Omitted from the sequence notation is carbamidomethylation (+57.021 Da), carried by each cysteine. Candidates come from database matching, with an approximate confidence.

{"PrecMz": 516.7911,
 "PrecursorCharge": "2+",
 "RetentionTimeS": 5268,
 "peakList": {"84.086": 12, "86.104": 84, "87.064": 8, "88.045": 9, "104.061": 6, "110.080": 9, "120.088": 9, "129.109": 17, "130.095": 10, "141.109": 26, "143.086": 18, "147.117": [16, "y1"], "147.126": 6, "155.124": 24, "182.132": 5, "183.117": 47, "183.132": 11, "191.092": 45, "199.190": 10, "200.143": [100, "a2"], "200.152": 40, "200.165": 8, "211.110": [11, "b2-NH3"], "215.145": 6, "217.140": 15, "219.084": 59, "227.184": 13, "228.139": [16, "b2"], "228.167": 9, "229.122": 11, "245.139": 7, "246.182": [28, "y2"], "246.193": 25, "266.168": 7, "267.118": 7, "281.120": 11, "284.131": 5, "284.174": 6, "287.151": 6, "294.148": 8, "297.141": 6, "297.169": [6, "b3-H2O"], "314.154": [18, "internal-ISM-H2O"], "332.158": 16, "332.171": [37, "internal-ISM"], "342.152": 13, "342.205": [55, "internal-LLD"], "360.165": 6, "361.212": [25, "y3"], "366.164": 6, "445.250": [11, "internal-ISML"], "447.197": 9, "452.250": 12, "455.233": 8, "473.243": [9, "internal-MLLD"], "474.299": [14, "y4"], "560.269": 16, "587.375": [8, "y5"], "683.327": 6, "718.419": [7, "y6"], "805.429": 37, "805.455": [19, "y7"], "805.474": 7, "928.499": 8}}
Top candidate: NISMLLDVK
Probability: 99%
Molecular formula: C45H81N11O14S
Monoisotopic mass: 1031.5685 Da
Precursor mass error: -0.8 ppm
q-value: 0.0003
Residues the ladder does not order: N1-I2

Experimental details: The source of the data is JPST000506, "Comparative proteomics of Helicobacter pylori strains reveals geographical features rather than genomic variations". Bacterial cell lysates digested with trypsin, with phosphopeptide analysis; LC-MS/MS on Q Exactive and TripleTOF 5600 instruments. Experimental condition: organism: Helicobacter pylori. The protease here was trypsin.